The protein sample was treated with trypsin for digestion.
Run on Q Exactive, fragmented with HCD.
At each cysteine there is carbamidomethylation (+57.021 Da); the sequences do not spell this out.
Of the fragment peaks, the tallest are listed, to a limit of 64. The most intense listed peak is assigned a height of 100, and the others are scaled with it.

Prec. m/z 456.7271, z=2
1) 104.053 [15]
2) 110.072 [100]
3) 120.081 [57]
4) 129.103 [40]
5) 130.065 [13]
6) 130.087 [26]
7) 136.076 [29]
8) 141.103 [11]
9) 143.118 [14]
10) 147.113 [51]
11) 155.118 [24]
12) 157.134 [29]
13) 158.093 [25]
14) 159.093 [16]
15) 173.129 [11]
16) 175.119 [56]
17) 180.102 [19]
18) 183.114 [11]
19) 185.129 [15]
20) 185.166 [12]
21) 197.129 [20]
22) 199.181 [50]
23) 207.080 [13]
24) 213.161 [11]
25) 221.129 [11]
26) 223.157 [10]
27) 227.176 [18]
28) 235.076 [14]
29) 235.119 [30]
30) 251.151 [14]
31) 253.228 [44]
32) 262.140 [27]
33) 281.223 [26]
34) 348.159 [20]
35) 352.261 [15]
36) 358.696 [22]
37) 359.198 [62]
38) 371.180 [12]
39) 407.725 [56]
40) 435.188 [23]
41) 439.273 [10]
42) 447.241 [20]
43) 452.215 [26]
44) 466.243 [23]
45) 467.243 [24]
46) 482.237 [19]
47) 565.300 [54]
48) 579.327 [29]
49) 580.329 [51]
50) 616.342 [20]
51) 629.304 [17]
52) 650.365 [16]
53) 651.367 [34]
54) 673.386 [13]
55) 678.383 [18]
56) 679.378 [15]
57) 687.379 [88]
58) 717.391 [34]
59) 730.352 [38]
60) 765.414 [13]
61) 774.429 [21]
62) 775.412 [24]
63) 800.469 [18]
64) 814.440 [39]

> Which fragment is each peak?
y4: 565.30
y1: 147.11
y1-18: 129.10
y2: 262.14
y1-17: 130.09
y3: 452.22
y3-17: 435.19
b3: 348.16
y5: 678.38
imm. W: 159.09
imm. M: 104.05
b2: 235.08
y6: 765.41
a2: 207.08

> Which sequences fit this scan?
M(ox)SIIW(kyn)DK (confidence 0.90)

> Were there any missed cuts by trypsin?
Missed sites: 0.

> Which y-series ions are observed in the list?
y1, y2, y3, y4, y5 and y6.